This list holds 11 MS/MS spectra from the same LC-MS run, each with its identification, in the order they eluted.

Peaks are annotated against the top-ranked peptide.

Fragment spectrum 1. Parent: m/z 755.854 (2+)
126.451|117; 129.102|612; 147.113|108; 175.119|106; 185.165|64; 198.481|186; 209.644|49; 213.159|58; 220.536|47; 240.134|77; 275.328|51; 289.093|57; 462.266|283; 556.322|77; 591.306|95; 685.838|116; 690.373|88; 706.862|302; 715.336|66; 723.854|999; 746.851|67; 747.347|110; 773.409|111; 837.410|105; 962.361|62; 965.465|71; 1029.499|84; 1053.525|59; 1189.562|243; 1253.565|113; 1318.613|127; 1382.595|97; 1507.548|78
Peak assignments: 175.119 y1 +R; 462.266 y4 +SLS; 591.306 y5 +E; 690.373 y6 +V; 837.410 y7 +M(ox); 965.465 y8 +Q; 1253.565 y10 +C(cam)Q; 1382.595 y11 +E; 773.409 y7-64; 1189.562 y10-64; 240.134 b2-18; 723.854 precursor-64^2; 746.851 precursor-18^2; 747.347 precursor-18^2+i
Peptide candidates:
- KEC(cam)QQM(ox)VESLSR - 99%
PTMs: carbamidomethylation on C3 and oxidation on M6
Calculated mass: 1509.6916 Da
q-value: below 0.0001
Protein: Vacuolar protein sorting-associated protein 1 (SMACR_04485, A0A8S8ZX08)
Neutral mass: 1509.693 Da

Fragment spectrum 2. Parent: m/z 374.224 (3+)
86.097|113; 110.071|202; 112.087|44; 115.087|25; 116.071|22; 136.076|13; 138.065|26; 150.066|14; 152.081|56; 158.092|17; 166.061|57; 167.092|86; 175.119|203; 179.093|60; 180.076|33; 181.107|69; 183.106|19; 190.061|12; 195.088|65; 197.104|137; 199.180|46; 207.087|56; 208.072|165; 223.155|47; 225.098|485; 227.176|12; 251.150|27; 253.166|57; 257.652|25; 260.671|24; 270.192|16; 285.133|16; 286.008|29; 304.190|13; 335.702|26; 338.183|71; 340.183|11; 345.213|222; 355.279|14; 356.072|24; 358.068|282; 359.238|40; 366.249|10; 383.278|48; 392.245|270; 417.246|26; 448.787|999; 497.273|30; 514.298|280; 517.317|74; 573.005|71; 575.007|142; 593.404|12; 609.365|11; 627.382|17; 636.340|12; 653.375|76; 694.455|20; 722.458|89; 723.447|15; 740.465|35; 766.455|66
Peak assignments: 175.119 y1 +R; 417.246 y3 +LE; 514.298 y4 +P; 257.652 y4^2; 335.702 y5^2 +R; 392.245 y6^2 +L; 448.787 y7^2 +I; 517.317 y8^2 +H; 345.213 y8^3; 225.098 b2 +SH; 338.183 b3 +I; 304.190 b5^2 +LR; 158.092 y1-17; 497.273 y4-17; 653.375 y5-17; 766.455 y6-17; 207.087 b2-18; 197.104 a2; 199.180 internal IL-28; 223.155 internal HI-28; 227.176 internal IL; 251.150 internal HI; 270.192 internal LR; 383.278 internal ILR; 86.097 imm(L/I); 110.071 imm(H); 112.087 imm(R-17)
Peptide candidates:
- SHILRPLER - 99%
PTMs: none
Calculated mass: 1119.6513 Da
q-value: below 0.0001
Protein: Protein HIR (SMACR_07126, A0A8S8ZRG7)
Neutral mass: 1119.650 Da

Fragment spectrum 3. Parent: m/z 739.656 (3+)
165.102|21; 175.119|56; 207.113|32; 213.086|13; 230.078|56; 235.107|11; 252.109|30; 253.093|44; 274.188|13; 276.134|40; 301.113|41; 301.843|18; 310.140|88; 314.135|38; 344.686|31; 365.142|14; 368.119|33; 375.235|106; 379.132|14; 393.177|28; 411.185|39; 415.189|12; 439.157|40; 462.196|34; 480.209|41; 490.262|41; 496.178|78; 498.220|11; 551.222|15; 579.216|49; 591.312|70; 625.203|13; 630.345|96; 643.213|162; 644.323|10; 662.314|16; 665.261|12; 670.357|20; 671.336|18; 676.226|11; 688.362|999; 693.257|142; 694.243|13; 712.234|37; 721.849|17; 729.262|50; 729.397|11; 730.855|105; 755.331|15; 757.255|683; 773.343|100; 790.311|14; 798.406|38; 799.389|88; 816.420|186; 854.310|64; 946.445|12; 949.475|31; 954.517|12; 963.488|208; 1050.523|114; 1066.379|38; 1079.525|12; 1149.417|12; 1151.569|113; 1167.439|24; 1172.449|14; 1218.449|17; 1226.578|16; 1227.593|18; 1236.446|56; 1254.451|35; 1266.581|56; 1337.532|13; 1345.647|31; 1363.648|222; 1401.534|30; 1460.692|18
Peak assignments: 175.119 y1 +R; 274.188 y2 +V; 375.235 y3 +T; 490.262 y4 +D; 591.312 y5 +T; 688.362 y6 +P; 344.686 y6^2; 816.420 y7 +Q; 963.488 y8 +F; 1050.523 y9 +S; 1151.569 y10 +T; 1363.648 y12 +PD; 1460.692 y13 +P; 730.855 y13^2; 253.093 b2 +HD; 368.119 b3 +D; 439.157 b4 +A; 496.178 b5 +G; 643.213 b6 +M(ox); 757.255 b7 +N; 379.132 b7^2; 854.310 b8 +P; 1066.379 b10 +PD; 1167.439 b11 +T; 1401.534 b13 +SF; 670.357 y6-18; 671.336 y6-17; 798.406 y7-18; 799.389 y7-17; 1345.647 y12-18; 721.849 y13-18^2; 579.216 b6-64; 625.203 b6-18; 693.257 b7-64; 790.311 b8-64; 1149.417 b11-18; 1337.532 b13-64; 729.262 a7; 207.113 internal SF-28; 213.086 internal PD; 235.107 internal SF; 276.134 internal FQ; 310.140 internal PPD; 314.135 internal PDT; 411.185 internal PPDT; 498.220 internal PPDTS
Peptide candidates:
- HDDAGM(ox)NPPDTSFQPTDTVR - 99%
PTMs: oxidation on M6
Calculated mass: 2215.9440 Da
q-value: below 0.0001
Protein: Calcium permease (SMACR_04124, A0A8S8ZGD2)
Neutral mass: 2215.946 Da

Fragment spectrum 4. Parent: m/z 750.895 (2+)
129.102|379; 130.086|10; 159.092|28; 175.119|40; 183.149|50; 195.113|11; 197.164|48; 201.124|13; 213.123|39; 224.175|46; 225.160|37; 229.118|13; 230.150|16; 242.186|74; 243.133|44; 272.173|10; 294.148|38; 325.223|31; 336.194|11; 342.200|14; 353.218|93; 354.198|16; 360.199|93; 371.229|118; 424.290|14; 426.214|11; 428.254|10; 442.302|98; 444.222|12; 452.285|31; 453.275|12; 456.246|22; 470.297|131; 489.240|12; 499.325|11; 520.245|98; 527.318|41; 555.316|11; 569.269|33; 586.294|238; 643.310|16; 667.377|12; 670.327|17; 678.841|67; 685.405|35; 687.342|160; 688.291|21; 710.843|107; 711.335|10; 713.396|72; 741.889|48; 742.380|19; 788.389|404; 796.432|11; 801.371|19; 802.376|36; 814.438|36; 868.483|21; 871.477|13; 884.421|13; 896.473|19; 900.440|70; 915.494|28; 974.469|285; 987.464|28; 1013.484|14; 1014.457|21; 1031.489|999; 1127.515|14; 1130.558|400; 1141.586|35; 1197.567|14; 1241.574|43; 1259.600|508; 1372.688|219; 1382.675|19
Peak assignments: 175.119 y1 +R; 360.199 y3 +AN; 489.240 y4 +E; 586.294 y5 +P; 687.342 y6 +T; 788.389 y7 +T; 974.469 y8 +W; 1031.489 y9 +G; 1130.558 y10 +V; 1259.600 y11 +E; 1372.688 y12 +L; 242.186 b2 +KL; 371.229 b3 +E; 470.297 b4 +V; 527.318 b5 +G; 713.396 b6 +W; 814.438 b7 +T; 915.494 b8 +T; 1141.586 b10 +PE; 569.269 y5-17; 1013.484 y9-18; 1014.457 y9-17; 224.175 b2-18; 225.160 b2-17; 353.218 b3-18; 354.198 b3-17; 452.285 b4-18; 453.275 b4-17; 796.432 b7-18; 442.302 a4; 499.325 a5; 685.405 a6; 741.889 precursor-18^2; 742.380 precursor-17^2; 201.124 internal EV-28; 229.118 internal EV; 243.133 internal LE; 342.200 internal LEV; 444.222 internal VGWT; 159.092 imm(W)
Peptide candidates:
- KLEVGWTTPEANR - 99%
PTMs: none
Calculated mass: 1499.7732 Da
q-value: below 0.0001
Protein: Fe2OG dioxygenase domain-containing protein (SMACR_02180, A0A8S8ZYS7)
Neutral mass: 1499.775 Da

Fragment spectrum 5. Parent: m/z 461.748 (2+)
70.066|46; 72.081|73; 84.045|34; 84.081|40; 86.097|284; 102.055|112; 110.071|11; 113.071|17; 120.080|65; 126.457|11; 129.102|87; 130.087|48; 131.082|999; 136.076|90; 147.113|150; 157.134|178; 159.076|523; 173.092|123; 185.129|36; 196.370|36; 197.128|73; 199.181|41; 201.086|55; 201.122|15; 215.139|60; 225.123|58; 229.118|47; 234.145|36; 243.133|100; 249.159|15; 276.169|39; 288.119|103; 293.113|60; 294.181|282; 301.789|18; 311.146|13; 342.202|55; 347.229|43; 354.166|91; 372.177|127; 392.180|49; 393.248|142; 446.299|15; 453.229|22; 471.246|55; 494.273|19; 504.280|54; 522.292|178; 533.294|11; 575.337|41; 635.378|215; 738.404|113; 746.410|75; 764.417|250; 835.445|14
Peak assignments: 147.113 y1 +K; 294.181 y2 +F; 393.248 y3 +V; 522.292 y4 +E; 635.378 y5 +I; 764.417 y6 +E; 159.076 b2 +SA; 288.119 b3 +E; 129.102 y1-18; 130.087 y1-17; 276.169 y2-18; 504.280 y4-18; 746.410 y6-18; 131.082 a2; 453.229 precursor-17^2; 173.092 internal AE-28; 201.086 internal AE; 201.122 internal EV-28; 215.139 internal EI-28; 225.123 internal EI-18; 229.118 internal EV; 243.133 internal EI; 342.202 internal IEV; 354.166 internal EIE-18; 372.177 internal EIE; 471.246 internal EIEV; 72.081 imm(V); 84.045 imm(E-18); 84.081 imm(K-17); 86.097 imm(L/I); 102.055 imm(E); 120.080 imm(F)
Peptide candidates:
- SAEIEVFK - 99%
PTMs: none
Calculated mass: 921.4807 Da
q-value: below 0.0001
Protein: Decapping nuclease (SMACR_04403, A0A8S8ZPW7)
Neutral mass: 921.481 Da
Probably mixed in: ALYEVISK, 2+, precursor 461.76. Ions: 185.129 b2; 234.145 y2; 347.229 y3; 446.299 y4; 575.337 y5; 738.404 y6

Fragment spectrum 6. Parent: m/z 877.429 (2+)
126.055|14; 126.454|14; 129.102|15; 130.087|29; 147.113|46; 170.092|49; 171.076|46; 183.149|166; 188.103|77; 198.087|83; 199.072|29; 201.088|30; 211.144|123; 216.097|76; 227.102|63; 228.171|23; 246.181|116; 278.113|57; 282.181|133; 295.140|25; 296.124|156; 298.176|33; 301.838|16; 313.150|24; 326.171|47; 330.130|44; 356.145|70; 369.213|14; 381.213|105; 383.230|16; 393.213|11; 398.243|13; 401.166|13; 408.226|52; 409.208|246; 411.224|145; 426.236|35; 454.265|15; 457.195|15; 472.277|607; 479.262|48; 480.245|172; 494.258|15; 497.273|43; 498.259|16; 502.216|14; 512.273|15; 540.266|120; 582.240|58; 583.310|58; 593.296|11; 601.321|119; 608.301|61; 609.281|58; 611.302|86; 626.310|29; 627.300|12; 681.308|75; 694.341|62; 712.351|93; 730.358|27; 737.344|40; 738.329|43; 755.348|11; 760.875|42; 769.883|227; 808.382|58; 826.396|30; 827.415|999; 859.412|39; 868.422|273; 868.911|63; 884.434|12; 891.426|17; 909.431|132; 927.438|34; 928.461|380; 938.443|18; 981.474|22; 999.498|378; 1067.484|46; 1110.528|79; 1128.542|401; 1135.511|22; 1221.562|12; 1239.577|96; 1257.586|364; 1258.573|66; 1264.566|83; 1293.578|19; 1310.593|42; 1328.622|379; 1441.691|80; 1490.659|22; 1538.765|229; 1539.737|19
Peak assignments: 147.113 y1 +K; 246.181 y2 +V; 472.277 y4 +PE; 601.321 y5 +E; 730.358 y6 +E; 827.415 y7 +P; 928.461 y8 +T; 999.498 y9 +A; 1128.542 y10 +E; 1257.586 y11 +E; 1328.622 y12 +A; 1441.691 y13 +L; 1538.765 y14 +P; 769.883 y14^2; 216.097 b2 +QS; 313.150 b3 +P; 426.236 b4 +L; 497.273 b5 +A; 626.310 b6 +E; 755.348 b7 +E; 826.396 b8 +A; 927.438 b9 +T; 129.102 y1-18; 130.087 y1-17; 228.171 y2-18; 454.265 y4-18; 583.310 y5-18; 712.351 y6-18; 981.474 y9-18; 1110.528 y10-18; 1239.577 y11-18; 1310.593 y12-18; 760.875 y14-18^2; 198.087 b2-18; 199.072 b2-17; 295.140 b3-18; 296.124 b3-17; 408.226 b4-18; 409.208 b4-17; 479.262 b5-18; 480.245 b5-17; 608.301 b6-18; 609.281 b6-17; 737.344 b7-18; 738.329 b7-17; 808.382 b8-18; 909.431 b9-18; 1135.511 b11-18; 1264.566 b12-18; 1490.659 b14-18; 188.103 a2; 398.243 a4; 868.422 precursor-18^2; 868.911 precursor-17^2; 183.149 internal PL-28; 201.088 internal AE; 211.144 internal PL; 227.102 internal PE; 282.181 internal PLA; 298.176 internal SPL; 326.171 internal PEV; 330.130 internal AEE; 356.145 internal PEE; 369.213 internal SPLA; 401.166 internal AEEA; 411.224 internal PLAE; 457.195 internal TPEE; 540.266 internal PLAEE; 582.240 internal PEEPE; 611.302 internal PLAEEA; 681.308 internal PEEPEV
Peptide candidates:
- QSPLAEEATPEEPEVK - 99%
PTMs: none
Calculated mass: 1752.8418 Da
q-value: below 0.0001
Protein: Uncharacterized protein (SMACR_08204, A0A8S8ZES2)
Neutral mass: 1752.843 Da

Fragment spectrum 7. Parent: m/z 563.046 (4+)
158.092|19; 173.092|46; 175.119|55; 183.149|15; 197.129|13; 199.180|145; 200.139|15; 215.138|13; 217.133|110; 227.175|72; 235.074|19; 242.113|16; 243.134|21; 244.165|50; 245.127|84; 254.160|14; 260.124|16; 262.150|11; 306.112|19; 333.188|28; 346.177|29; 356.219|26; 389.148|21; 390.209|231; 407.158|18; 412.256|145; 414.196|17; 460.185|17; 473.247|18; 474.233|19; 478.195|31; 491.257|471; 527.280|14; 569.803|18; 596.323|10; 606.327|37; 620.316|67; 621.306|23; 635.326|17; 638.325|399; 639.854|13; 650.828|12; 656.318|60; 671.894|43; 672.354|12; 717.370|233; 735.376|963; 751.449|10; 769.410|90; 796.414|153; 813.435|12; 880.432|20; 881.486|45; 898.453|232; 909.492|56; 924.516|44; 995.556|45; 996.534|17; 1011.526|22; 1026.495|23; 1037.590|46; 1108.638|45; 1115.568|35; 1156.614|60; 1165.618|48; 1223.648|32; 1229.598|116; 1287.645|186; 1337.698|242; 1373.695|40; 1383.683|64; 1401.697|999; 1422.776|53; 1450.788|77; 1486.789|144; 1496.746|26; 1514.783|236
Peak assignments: 175.119 y1 +R; 262.150 y2 +S; 333.188 y3 +A; 390.209 y4 +G; 491.257 y5 +T; 638.325 y6 +F; 735.376 y7 +P; 173.092 b2 +TA; 260.124 b3 +S; 407.158 b4 +M(ox); 478.195 b5 +A; 1156.614 b11; 1287.645 b12 +M; 1401.697 b13 +N; 1514.783 b14 +L; 158.092 y1-17; 245.127 y2-17; 473.247 y5-18; 474.233 y5-17; 620.316 y6-18; 717.370 y7-18; 1373.695 y13-17; 813.435 y15-18^2; 242.113 b3-18; 389.148 b4-18; 414.196 b5-64; 460.185 b5-18; 569.803 b11-18^2; 1223.648 b12-64; 635.326 b12-18^2; 1337.698 b13-64; 1383.683 b13-18; 1450.788 b14-64; 1486.789 a14; 200.139 internal AK; 235.074 internal SM(ox); 254.160 internal PR; 306.112 internal ASM(ox); 346.177 internal PFT
Peptide candidates:
- TASM(ox)AKPRPISMNLPFTGASR - 99%
PTMs: oxidation on M4
Calculated mass: 2248.1456 Da
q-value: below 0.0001
Protein: Linoleate diol synthase (SMACR_09193, A0A8S9A3N1)
Neutral mass: 2248.155 Da

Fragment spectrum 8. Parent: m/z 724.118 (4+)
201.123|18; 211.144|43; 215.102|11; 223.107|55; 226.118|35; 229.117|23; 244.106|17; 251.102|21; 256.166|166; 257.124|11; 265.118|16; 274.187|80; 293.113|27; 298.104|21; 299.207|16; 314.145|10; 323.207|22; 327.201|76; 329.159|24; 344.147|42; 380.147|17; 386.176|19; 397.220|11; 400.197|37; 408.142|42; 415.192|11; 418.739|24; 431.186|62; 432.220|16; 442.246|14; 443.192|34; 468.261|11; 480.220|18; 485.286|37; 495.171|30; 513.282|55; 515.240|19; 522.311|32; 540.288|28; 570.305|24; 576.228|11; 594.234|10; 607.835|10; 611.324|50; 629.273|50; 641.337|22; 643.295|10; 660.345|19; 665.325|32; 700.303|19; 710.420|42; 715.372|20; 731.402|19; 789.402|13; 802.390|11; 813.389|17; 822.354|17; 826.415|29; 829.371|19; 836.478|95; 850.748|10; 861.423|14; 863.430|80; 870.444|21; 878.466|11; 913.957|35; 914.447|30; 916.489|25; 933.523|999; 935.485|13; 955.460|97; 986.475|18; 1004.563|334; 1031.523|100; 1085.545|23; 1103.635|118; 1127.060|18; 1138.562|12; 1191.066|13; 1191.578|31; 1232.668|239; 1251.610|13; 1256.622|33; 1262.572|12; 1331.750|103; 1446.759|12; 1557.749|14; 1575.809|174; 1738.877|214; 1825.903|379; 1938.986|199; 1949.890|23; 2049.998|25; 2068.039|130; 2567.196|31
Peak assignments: 274.187 y2 +VR; 540.288 y4 +HE; 611.324 y5 +A; 836.478 y7 +PK; 418.739 y7^2; 933.523 y8 +P; 1004.563 y9 +A; 1103.635 y10 +V; 1232.668 y11 +E; 1331.750 y12 +V; 1446.759 y13 +D; 1575.809 y14 +E; 1738.877 y15 +Y; 1825.903 y16 +S; 1938.986 y17 +L; 2068.039 y18 +E; 1127.060 y20^2 +GQ; 256.166 b3 +AAI; 327.201 b4 +A; 513.282 b5 +W; 570.305 b6 +G; 641.337 b7 +A; 826.415 b9 +GQ; 955.460 b10 +E; 916.489 y8-17; 607.835 y11-18^2; 715.372 y13-17^2; 861.423 y15-17^2; 2049.998 y18-18; 1138.562 b12-17; 299.207 a4; 485.286 a5; 201.123 internal LS; 215.102 internal DV; 223.107 internal SY-28; 229.117 internal VE; 244.106 internal WG; 251.102 internal SY; 257.124 internal AGQ; 265.118 internal YE-28; 293.113 internal YE; 314.145 internal GAGQ; 323.207 internal PPK; 344.147 internal EDV; 380.147 internal SYE; 408.142 internal YED; 442.246 internal AIAW; 495.171 internal SYED; 660.345 internal PPKAHE
Peptide candidates:
- AAIAWGAGQELSYEDVEVAPPKAHEVR - 99%
PTMs: none
Calculated mass: 2892.4406 Da
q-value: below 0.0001
Protein: S-(hydroxymethyl)glutathione dehydrogenase (SMACR_06557, A0A8S8ZYN4)
Neutral mass: 2892.443 Da

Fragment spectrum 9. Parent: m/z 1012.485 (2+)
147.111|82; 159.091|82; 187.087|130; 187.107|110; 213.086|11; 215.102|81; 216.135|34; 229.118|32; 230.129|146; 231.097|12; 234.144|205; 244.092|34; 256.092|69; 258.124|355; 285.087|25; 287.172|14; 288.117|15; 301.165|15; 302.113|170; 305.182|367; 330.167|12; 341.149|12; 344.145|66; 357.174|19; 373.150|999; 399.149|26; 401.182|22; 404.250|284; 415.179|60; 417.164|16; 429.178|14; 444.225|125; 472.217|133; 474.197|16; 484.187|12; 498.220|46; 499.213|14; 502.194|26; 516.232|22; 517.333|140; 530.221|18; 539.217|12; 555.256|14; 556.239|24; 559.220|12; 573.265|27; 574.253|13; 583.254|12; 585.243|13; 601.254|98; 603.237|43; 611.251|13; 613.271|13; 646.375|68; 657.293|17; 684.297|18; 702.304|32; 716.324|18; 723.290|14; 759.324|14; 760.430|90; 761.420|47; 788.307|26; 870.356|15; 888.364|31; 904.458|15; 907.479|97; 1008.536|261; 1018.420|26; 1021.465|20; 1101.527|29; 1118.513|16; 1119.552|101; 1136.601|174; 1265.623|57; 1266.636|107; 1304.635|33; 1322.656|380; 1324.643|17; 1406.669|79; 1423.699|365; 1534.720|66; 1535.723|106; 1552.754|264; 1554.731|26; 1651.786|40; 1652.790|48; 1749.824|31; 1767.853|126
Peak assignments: 147.111 y1 +K; 234.144 y2 +S; 305.182 y3 +A; 404.250 y4 +V; 517.333 y5 +I; 646.375 y6 +E; 760.430 y7 +N; 907.479 y8 +F; 1008.536 y9 +T; 1136.601 y10 +Q; 1265.623 y11 +E; 1322.656 y12 +G; 1423.699 y13 +T; 1552.754 y14 +E; 1651.786 y15 +V; 258.124 b2 +AW; 373.150 b3 +D; 472.217 b4 +V; 601.254 b5 +E; 702.304 b6 +T; 759.324 b7 +G; 888.364 b8 +E; 216.135 y2-18; 287.172 y3-18; 1119.552 y10-17; 1304.635 y12-18; 1406.669 y13-17; 1534.720 y14-18; 1535.723 y14-17; 1749.824 y16-17; 583.254 b5-18; 684.297 b6-18; 870.356 b8-18; 230.129 a2; 444.225 a4; 573.265 a5; 187.107 internal DV-28; 213.086 internal ET-18; 215.102 internal DV; 229.118 internal VE; 231.097 internal ET; 244.092 internal NE; 288.117 internal ETG; 302.113 internal WD; 330.167 internal VET; 344.145 internal DVE; 357.174 internal NEI; 401.182 internal WDV; 530.221 internal WDVE; 159.091 imm(W); 1652.790 y15+i
Peptide candidates:
- AWDVETGEQTFNEIVASK - 99%
PTMs: none
Calculated mass: 2022.9535 Da
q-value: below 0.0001
Protein: Beta-mannosidase B (SMACR_01576, A0A8S8ZWR7)
Neutral mass: 2022.955 Da

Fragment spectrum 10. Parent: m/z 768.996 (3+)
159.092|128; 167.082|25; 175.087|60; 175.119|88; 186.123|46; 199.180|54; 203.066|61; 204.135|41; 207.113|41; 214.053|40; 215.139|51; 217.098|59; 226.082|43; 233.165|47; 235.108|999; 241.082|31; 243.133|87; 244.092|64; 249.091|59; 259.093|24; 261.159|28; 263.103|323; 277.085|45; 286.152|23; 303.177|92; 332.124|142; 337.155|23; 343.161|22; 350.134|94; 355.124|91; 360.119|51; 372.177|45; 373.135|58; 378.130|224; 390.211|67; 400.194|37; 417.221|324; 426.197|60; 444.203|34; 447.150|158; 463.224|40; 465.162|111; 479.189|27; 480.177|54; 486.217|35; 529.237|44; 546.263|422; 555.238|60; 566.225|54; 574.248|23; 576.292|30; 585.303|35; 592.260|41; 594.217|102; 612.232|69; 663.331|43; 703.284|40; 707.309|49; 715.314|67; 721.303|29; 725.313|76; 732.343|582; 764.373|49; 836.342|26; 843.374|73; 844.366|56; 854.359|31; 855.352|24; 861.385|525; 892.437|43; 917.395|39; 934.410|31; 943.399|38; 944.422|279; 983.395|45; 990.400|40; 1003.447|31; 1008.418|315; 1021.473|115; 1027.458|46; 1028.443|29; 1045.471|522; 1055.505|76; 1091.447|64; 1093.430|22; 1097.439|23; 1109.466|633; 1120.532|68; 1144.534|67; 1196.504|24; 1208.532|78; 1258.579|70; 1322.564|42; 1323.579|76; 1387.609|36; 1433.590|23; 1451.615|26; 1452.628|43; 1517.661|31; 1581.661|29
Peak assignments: 175.119 y1 +R; 303.177 y2 +Q; 417.221 y3 +N; 546.263 y4 +E; 732.343 y5 +W; 861.385 y6 +E; 1008.418 y7 +M(ox); 1109.466 y8 +T; 555.238 y8^2; 1208.532 y9 +V; 1322.564 y10 +N; 1451.615 y11 +E; 263.103 b2 +DF; 378.130 b3 +D; 465.162 b4 +S; 612.232 b5 +F; 725.313 b6 +L; 854.359 b7 +E; 983.395 b8 +E; 1097.439 b9 +N; 1196.504 b10 +V; 286.152 y2-17; 400.194 y3-17; 529.237 y4-17; 715.314 y5-17; 843.374 y6-18; 844.366 y6-17; 944.422 y7-64; 990.400 y7-18; 1045.471 y8-64; 1091.447 y8-18; 1144.534 y9-64; 1258.579 y10-64; 360.119 b3-18; 447.150 b4-18; 594.217 b5-18; 707.309 b6-18; 836.342 b7-18; 235.108 a2; 350.134 a3; 203.066 internal DS; 215.139 internal LE-28; 226.082 internal EN-18; 233.165 internal FL-28; 241.082 internal EE-18; 243.133 internal LE; 244.092 internal EN; 249.091 internal TM(ox); 259.093 internal EE; 261.159 internal FL; 277.085 internal M(ox)E; 343.161 internal ENV; 355.124 internal EEN-18; 372.177 internal LEE; 373.135 internal EEN; 486.217 internal LEEN; 159.092 imm(W); 1452.628 y11+i
Peptide candidates:
- DFDSFLEENVTM(ox)EWENQR - 99%
PTMs: oxidation on M12
Calculated mass: 2303.9641 Da
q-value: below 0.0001
Protein: Nucleoporin-interacting protein NIC96 (SMACR_02409, A0A8S8ZKL7)
Neutral mass: 2303.966 Da
Probably mixed in: LINDTSDTLTLVEQTSWWGK, 3+, precursor 769.72. Ions: 204.135 y2; 390.211 y3; 576.292 y4; 764.373 y6; 892.437 y7; 1021.473 y8

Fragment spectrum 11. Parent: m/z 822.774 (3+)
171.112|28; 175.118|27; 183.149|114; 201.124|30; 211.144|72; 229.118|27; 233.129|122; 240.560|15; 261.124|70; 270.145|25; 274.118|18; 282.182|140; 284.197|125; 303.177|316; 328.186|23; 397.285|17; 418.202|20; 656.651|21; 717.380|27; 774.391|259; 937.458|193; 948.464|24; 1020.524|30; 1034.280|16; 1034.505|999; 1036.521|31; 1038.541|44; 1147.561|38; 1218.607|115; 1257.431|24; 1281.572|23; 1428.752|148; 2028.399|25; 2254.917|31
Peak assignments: 175.118 y1 +R; 303.177 y2 +Q; 418.202 y3 +D; 717.380 y5 +WL; 774.391 y6 +G; 937.458 y7 +Y; 1034.505 y8 +P; 1218.607 y10 +AL; 1428.752 y12 +PI; 171.112 b2 +GL; 284.197 b3 +I; 397.285 b4 +L; 1038.541 b10; 1020.524 b10-18; 183.149 internal PI-28; 201.124 internal LD-28; 211.144 internal PI; 229.118 internal LD; 233.129 internal PY-28; 261.124 internal PY; 270.145 internal PAT; 282.182 internal PIA
Peptide candidates:
- GLILEENPATPIALPYGWLDQR - 99%
PTMs: none
Calculated mass: 2465.2955 Da
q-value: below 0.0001
Protein: Zn(2)-C6 fungal-type domain-containing protein (SMACR_06697, A0A8S8ZH49)
Neutral mass: 2465.300 Da

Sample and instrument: The sample is from Sordaria macrospora. Sample details: strain: R19027 (wild type); genotype: wild type; genome: PRJNA391581; material: mycelium; time: 7 days; medium: BMM liquid medium; method: trypsin digestion, pH 8. Protein digestion was performed with trypsin.